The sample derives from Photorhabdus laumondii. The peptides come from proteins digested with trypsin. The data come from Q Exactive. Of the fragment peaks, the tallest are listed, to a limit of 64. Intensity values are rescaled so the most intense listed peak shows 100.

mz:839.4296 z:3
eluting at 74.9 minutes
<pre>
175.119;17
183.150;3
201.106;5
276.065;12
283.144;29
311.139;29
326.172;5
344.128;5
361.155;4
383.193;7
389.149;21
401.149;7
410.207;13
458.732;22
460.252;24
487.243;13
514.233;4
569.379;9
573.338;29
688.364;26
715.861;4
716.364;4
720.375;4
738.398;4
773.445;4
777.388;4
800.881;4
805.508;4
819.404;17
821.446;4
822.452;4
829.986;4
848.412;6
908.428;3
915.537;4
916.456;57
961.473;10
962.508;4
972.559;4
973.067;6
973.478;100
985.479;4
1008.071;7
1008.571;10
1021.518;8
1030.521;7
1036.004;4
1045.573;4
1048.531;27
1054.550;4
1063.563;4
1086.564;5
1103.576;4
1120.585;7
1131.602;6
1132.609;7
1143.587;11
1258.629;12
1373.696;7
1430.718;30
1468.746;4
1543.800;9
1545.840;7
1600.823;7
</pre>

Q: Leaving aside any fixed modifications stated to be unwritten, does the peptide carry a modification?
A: None.

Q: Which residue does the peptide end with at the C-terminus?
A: The residue is arginine (R).

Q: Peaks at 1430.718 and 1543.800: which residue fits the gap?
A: Difference 113.082, in line with leucine or isoleucine (L/I) (residue mass 113.084).

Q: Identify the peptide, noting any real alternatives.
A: YFVLMGHLSPLDGIGPMDIGLDR (very high, 99%)

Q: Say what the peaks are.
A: y1 175.119, y4 460.252, y5 573.338, y6 688.364, y7 819.404, y8 916.456, y8++ 458.732, y9 973.478, y9++ 487.243, y10 1086.564, y11 1143.587, y14 1468.746, y21++ 1103.576, b2 311.139, b3 410.207, b7 848.412, b9 1048.531, b12 1373.696, b13 1430.718, b13++ 715.861, b14 1543.800, b15 1600.823, b9-H2O 1030.521, a2 283.144, parent++ 1258.629, internal PLD 326.172, internal PMD 344.128, internal PLDG 383.193, internal GPMD 401.149, internal PMDIG 514.233, b13++ M+1 716.364